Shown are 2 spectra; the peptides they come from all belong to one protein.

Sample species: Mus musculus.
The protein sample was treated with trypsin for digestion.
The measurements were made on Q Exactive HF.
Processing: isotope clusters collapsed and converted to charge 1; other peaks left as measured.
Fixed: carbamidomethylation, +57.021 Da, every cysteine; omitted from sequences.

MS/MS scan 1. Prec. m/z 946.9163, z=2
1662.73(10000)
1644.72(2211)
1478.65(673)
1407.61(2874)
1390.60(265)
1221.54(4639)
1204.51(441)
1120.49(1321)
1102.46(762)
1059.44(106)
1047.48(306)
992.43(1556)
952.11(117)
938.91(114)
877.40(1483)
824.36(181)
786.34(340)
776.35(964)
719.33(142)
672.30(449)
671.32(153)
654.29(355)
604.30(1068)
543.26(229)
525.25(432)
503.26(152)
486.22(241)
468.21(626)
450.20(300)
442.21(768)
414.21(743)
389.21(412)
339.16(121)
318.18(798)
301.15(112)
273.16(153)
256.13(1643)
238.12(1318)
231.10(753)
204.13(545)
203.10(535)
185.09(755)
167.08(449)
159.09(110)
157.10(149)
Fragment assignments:
* 204.13 = y2
* 318.18 = y3
* 389.21 = y4
* 503.26 = y5
* 604.30 = y6
* 719.33 = y7
* 776.35 = y8
* 877.40 = y9
* 992.43 = y10
* 1120.49 = y11
* 1221.54 = y12
* 1407.61 = y13
* 1478.65 = y14
* 1662.73 = y16
* 231.10 = b2
* 486.22 = b5
* 672.30 = b6
* 301.15 = y3-NH3
* 1204.51 = y12-NH3
* 1644.72 = y16-H2O
* 468.21 = b5-H2O
* 654.29 = b6-H2O
* 203.10 = a2
* 157.10 = internal PS-CO
* 167.08 = internal PS-H2O
* 185.09 = internal PS
* 238.12 = internal PSA-H2O
* 256.13 = internal PSA
* 442.21 = internal PSAW
* 543.26 = internal PSAWT
* 671.32 = internal PSAWTQ
* 159.09 = imm W
Best hit: TEPSAWTQDTGDTNANGK
Match probability: 99%

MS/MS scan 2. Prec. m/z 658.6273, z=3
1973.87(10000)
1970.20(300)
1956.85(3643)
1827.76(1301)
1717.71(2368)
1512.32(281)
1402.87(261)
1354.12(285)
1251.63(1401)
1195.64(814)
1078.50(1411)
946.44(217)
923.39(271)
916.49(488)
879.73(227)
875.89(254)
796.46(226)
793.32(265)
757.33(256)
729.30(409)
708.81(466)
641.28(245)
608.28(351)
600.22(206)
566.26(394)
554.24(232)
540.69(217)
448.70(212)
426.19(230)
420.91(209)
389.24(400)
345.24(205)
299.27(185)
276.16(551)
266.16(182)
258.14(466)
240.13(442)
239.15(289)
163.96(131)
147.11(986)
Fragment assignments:
* 147.11 = y1
* 276.16 = y2
* 389.24 = y3
* 1078.50 = y9
* 608.28 = y10(2+)
* 708.81 = y12(2+)
* 1717.71 = y15
* 923.39 = y16(2+)
* 448.70 = b8(2+)
* 793.32 = b14(2+)
* 1827.76 = b16
* 258.14 = y2-H2O
* 757.33 = y13-H2O(2+)
* 239.15 = b2-H2O
* 240.13 = b2-NH3
* 554.24 = b10-H2O(2+)
* 1973.87 = prec
Best hit: KQGEDNSHTQDTEDLEK
Match probability: 99%

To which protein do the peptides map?
Protein LYRIC (Mtdh, Q80WJ7).

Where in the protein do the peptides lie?
TEPSAWTQDTGDTNANGK (314-331), KQGEDNSHTQDTEDLEK (448-464).

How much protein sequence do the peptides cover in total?
6% (35 of 579 residues).